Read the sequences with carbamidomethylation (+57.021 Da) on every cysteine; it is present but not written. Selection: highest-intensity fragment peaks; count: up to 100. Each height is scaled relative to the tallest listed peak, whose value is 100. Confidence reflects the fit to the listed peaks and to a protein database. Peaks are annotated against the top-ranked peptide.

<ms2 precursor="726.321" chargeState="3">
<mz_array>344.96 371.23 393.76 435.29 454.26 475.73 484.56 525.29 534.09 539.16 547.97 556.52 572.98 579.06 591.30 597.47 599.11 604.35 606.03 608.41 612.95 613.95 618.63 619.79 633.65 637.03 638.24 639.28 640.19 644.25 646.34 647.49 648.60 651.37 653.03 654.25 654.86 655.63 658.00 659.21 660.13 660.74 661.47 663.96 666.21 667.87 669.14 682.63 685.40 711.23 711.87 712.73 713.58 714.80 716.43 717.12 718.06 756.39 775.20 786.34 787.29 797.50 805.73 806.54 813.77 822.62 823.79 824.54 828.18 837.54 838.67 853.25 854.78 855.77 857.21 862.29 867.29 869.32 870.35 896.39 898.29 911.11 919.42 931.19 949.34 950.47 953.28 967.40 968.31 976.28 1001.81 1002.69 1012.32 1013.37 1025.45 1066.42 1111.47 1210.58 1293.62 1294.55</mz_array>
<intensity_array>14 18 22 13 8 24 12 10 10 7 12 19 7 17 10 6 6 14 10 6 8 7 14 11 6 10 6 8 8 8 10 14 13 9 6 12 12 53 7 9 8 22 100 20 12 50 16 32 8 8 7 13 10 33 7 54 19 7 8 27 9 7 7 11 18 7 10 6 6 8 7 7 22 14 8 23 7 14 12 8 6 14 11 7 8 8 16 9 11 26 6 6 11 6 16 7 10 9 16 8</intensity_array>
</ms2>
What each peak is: 786.34 y6, 862.29 y14++ or y15-H3PO4++, 556.52 b10++, 371.23 y3, 953.28 b17-H3PO4++, 1293.62 b12-H3PO4, 911.11 y15++, 647.49 b12-H3PO4++, 869.32 y7-H3PO4, 1012.32 b9, 606.03 b11++, 591.30 y5-H3PO4 or y10-H3PO4++, 1111.47 b10, 1210.58 b11, 967.40 y7, 787.29 y6 isotope, 1294.55 b12-H3PO4 isotope, 949.34 y7-H2O, 1066.42 y8, 1013.37 b9 isotope, 898.29 b8
Matches:
  KNNPDEEANVVT(+79.97)PHT(+79.97)PVR	99%
Modified residues: phosphorylation on T12 and phosphorylation on T15 | Elemental formula: C85H139N27O36P2 | Backbone bonds with an ion: 7 of 17 | Protein match: Retinoblastoma-associated protein (Rb1, P13405) | Taxon: Mus musculus

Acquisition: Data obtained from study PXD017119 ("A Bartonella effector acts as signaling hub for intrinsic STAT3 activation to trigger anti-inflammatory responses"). Source organism: Mus musculus. Recorded for this sample: strain: JAWS II; extract: TiO2 phosphopeptide enrichment. Tandem mass spectra were obtained on LTQ Orbitrap Elite. Fragment masses are of low resolution, good to about 0.5 m/z.